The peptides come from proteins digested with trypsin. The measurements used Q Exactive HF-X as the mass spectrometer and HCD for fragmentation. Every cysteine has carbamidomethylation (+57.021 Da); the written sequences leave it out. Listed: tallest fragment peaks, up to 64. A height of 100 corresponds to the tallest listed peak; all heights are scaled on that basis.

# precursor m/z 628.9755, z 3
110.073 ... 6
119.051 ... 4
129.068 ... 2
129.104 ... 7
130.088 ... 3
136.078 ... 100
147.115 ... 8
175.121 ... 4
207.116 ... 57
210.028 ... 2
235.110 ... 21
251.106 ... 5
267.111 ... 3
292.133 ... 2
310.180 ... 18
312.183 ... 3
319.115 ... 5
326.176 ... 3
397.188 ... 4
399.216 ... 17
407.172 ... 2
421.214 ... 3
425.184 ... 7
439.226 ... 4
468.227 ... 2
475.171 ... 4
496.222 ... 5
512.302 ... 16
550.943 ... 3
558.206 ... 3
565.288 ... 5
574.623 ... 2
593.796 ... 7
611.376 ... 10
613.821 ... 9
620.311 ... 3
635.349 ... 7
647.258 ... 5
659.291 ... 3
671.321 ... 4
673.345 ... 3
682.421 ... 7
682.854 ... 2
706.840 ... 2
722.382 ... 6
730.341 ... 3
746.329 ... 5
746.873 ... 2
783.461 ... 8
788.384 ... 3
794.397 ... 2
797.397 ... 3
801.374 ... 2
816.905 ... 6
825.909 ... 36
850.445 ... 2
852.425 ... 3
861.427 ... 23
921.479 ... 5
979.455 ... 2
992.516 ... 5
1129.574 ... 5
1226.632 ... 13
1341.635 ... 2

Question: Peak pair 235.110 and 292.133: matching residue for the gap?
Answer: The gap equals 57.023 and corresponds to glycine (G), which has a residue mass of 57.021.

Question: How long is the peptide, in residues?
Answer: Number of residues: 17.

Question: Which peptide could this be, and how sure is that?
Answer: YAGTEHPHAAQSPVEYK
Conf.: near certain, 99%

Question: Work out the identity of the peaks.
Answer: 136.078 = imm(Y); 207.116 = a_2; 825.909 = y_15++; 861.427 = y_16++; 235.110 = b_2; 310.180 = y_2; 1226.632 = y_11; 613.821 = y_11++; 147.115 = y_1; 635.349 = y_5; 425.184 = GTEH internal; 129.104 = y_1-H2O; 722.382 = y_6; 816.905 = y_15-H2O++; 110.073 = imm(H); 565.288 = y_10++; 992.516 = y_9; 1129.574 = y_10; 921.479 = y_8; 439.226 = y_3; 659.291 = b_6; 326.176 = PVE internal; 130.088 = y_1-NH3; 852.425 = y_16-H2O++; 421.214 = y_3-H2O; 673.345 = y_12-H2O++; 550.943 = y_15+++; 267.111 = EH internal; 797.397 = y_14++; 746.873 = y_13++; 292.133 = b_3; 574.623 = y_16+++; 850.445 = y_7; 129.068 = AG internal